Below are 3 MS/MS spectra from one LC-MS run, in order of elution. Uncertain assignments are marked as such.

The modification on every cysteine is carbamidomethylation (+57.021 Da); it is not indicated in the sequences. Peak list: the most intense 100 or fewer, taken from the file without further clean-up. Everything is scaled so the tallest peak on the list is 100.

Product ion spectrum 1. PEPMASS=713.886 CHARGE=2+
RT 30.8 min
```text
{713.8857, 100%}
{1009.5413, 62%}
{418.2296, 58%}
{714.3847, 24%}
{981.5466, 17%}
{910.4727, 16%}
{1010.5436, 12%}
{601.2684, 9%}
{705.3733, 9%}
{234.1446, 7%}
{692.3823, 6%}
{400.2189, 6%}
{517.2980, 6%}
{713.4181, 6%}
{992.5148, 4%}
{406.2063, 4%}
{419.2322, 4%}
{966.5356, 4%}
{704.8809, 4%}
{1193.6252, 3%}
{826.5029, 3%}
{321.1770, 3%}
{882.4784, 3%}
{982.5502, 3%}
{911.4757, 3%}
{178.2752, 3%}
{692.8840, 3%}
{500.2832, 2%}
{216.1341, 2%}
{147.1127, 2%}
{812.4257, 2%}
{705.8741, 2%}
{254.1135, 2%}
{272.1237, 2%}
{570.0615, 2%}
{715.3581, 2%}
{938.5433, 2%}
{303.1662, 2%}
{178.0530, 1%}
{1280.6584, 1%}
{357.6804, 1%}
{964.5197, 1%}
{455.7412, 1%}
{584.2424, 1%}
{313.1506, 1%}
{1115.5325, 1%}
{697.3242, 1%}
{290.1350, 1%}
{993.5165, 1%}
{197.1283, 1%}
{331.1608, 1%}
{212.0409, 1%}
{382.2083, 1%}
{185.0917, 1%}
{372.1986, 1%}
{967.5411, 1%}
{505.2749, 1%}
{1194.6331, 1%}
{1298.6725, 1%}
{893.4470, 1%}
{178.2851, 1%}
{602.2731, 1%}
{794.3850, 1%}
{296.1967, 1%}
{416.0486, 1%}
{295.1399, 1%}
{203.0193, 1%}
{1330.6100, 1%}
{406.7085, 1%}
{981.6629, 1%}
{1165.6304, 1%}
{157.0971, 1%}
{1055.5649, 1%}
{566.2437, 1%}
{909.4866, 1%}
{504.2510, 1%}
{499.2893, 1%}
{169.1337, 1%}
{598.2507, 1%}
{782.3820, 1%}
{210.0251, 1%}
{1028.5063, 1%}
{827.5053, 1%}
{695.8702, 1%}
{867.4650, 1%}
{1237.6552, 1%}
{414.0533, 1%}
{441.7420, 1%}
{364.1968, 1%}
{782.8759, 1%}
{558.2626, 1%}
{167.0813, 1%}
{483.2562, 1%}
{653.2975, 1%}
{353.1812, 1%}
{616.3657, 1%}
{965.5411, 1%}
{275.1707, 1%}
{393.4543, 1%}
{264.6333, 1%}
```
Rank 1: [+43.0058]-ATRNDLPVVPSSK, probability 75%
Ion assignments:
- y1, 147.1127
- int PS-CO, 157.0971
- int PS-H2O, 167.0813
- int PV-CO, 169.1337
- int PS, 185.0917
- int PV, 197.1283
- y2-H2O, 216.1341
- y2, 234.1446
- int PSS-H2O, 254.1135
- int PSS, 272.1237
- int PVV, 296.1967
- y3-H2O, 303.1662
- y3, 321.1770
- b6++, 357.6804
- b3, 372.1986
- y4-H2O, 400.2189
- b7++, 406.2063
- b7++ iso1, 406.7085
- y4, 418.2296
- y4 iso1, 419.2322
- b8++, 455.7412
- y5-H2O, 499.2893
- b9++, 505.2749
- y5, 517.2980
- b5-NH3, 584.2424
- b5, 601.2684
- b5 iso1, 602.2731
- y6, 616.3657
- b6-NH3, 697.3242
- p-H2O++, 704.8809
- p-NH3++, 705.3733
- p-NH3++ iso1, 705.8741
- p++, 713.8857
- p++ iso1, 714.3847
- b7-NH3, 794.3850
- y8, 826.5029
- y8 iso1, 827.5053
- a8, 882.4784
- b8-NH3, 893.4470
- b8, 910.4727
- b8 iso1, 911.4757
- a9, 981.5466
- a9 iso1, 982.5502
- b9-NH3, 992.5148
- b9-NH3 iso1, 993.5165
- b9, 1009.5413
- b9 iso1, 1010.5436
- y10, 1055.5649
- a11, 1165.6304
- b11, 1193.6252
- b11 iso1, 1194.6331
- b12, 1280.6584

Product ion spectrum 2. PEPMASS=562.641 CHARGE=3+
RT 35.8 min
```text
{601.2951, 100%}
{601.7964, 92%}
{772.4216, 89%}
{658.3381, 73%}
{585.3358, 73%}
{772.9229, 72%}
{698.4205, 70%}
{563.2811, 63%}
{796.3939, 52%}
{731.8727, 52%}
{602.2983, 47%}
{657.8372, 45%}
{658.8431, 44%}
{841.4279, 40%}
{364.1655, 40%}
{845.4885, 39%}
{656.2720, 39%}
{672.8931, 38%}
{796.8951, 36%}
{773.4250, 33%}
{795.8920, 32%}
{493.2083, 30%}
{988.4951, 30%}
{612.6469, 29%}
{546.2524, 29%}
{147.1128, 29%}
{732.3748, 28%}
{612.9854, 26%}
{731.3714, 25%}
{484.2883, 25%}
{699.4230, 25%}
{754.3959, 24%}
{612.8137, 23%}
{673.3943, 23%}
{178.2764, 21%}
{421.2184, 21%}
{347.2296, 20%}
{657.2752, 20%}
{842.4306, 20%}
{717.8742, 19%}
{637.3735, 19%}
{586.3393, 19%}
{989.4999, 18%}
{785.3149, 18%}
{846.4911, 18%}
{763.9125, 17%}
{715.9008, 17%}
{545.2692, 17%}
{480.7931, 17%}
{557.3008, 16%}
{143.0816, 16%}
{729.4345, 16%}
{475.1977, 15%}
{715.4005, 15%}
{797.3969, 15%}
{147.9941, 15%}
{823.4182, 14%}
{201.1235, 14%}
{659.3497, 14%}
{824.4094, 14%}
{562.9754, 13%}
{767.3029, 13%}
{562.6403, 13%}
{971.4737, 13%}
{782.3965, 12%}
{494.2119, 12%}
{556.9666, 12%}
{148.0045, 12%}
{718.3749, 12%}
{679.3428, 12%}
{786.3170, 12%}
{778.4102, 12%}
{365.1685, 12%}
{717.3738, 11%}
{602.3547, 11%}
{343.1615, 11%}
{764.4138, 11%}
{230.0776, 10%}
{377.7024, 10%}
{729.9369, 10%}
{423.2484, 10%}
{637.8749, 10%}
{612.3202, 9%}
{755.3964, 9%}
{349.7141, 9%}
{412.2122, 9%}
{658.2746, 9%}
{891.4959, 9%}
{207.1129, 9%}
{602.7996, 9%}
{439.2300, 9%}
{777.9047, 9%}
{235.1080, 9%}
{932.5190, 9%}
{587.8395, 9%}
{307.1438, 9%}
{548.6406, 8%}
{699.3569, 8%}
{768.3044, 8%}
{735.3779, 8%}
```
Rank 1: [+43.0058]-VNLRNNSFITHSLK, probability 85%
Formula: C73H120N24O22
Matched intensity: 38%
Bond coverage: 9 of 13
Source protein: Centrosomal protein of 192 kDa (CEP192, Q8TEP8)
Organism: Homo sapiens
Ion assignments:
- b1, 143.0816
- y1, 147.1128
- y3, 347.2296
- y6++, 349.7141
- b6++, 377.7024
- b7-H2O++, 412.2122
- b7++, 421.2184
- y7++, 423.2484
- int ITHS, 439.2300
- y4, 484.2883
- p-NH3+++, 556.9666
- p-NH3+++ iso1, 557.3008
- p+++, 562.6403
- p+++ iso1, 562.9754
- y5, 585.3358
- y5 iso1, 586.3393
- y6, 698.4205
- y6 iso1, 699.4230
- y12++, 715.4005
- y12++ iso1, 715.9008
- b6, 754.3959
- b6 iso1, 755.3964
- y13-NH3++, 763.9125
- y13-NH3++ iso1, 764.4138
- y13++, 772.4216
- y13++ iso1, 772.9229
- y13++ iso2, 773.4250
- b7-H2O, 823.4182
- b7-NH3, 824.4094
- b7, 841.4279
- b7 iso1, 842.4306
- y7, 845.4885
- y7 iso1, 846.4911
- y8, 932.5190
- b8-NH3, 971.4737
- b8, 988.4951
- b8 iso1, 989.4999

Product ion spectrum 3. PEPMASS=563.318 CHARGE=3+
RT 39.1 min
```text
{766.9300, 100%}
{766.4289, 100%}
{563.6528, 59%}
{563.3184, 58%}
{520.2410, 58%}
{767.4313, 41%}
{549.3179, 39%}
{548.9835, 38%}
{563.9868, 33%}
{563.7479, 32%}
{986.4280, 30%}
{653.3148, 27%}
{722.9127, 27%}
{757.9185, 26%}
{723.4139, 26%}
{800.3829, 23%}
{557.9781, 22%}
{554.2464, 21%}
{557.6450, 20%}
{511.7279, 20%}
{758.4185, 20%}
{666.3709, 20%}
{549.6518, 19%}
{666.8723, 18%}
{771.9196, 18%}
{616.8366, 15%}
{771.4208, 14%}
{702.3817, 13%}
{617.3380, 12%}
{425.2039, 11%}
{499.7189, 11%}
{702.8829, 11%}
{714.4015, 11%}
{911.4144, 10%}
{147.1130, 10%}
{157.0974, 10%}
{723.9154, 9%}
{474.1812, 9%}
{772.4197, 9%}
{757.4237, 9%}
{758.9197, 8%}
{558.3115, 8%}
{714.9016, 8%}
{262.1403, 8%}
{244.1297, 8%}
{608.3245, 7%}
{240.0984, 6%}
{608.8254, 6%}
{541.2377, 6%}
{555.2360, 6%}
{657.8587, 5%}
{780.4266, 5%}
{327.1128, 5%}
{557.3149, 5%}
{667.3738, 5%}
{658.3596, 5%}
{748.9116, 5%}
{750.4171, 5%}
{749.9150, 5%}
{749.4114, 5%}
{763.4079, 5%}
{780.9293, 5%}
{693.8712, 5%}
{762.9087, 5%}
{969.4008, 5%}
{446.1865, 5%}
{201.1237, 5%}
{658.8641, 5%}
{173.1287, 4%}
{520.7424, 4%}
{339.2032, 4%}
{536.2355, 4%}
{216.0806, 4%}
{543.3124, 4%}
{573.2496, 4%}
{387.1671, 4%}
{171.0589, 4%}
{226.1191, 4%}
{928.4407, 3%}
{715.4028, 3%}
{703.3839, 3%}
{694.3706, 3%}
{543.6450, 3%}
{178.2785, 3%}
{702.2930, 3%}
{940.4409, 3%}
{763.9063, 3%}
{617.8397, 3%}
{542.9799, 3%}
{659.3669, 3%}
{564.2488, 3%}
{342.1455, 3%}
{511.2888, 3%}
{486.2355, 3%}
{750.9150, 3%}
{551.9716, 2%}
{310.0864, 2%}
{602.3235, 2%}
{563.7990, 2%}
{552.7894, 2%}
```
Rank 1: [+43.0058]-LSIVPVRRGYWGNK, probability 40%
Ion assignments:
- y1, 147.1130
- b1, 157.0974
- b2-H2O, 226.1191
- b2, 244.1297
- b3-H2O, 339.2032
- y13+++, 511.2888
- p-H2O+++, 557.3149
- p-NH3+++, 557.6450
- p-NH3+++ iso1, 557.9781
- p-NH3+++ iso2, 558.3115
- p+++, 563.3184
- p+++ iso1, 563.6528
- p+++ iso2, 563.9868
- y10-NH3++, 608.3245
- y10-NH3++ iso1, 608.8254
- y10++, 616.8366
- y10++ iso1, 617.3380
- y10++ iso2, 617.8397
- y11-NH3++, 657.8587
- y11-NH3++ iso1, 658.3596
- y11-NH3++ iso2, 658.8641
- y11-NH3++ iso3, 659.3669
- y11++, 666.3709
- y11++ iso1, 666.8723
- y11++ iso2, 667.3738
- b12++, 714.4015
- b12++ iso1, 714.9016
- b12++ iso2, 715.4028
- y12++, 722.9127
- y12++ iso1, 723.4139
- y12++ iso2, 723.9154
- y13-H2O++, 757.4237
- y13-NH3++, 757.9185
- y13-NH3++ iso1, 758.4185
- y13-NH3++ iso2, 758.9197
- b13-NH3++, 762.9087
- b13-NH3++ iso1, 763.4079
- b13-NH3++ iso2, 763.9063
- y13++, 766.4289
- y13++ iso1, 766.9300
- y13++ iso2, 767.4313
- b13++, 771.4208
- b13++ iso1, 771.9196
- b13++ iso2, 772.4197

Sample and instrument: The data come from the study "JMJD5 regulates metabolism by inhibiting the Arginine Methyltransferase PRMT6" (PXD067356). The study's record names Homo sapiens and Mus musculus. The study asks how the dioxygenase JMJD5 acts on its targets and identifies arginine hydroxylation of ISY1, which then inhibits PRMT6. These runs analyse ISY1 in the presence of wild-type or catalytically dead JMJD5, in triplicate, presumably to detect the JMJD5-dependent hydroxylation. Experimental condition: genotype: JMJD5 wild type. The digest was prepared with trypsin. Acquired on Orbitrap Fusion Lumos with HCD.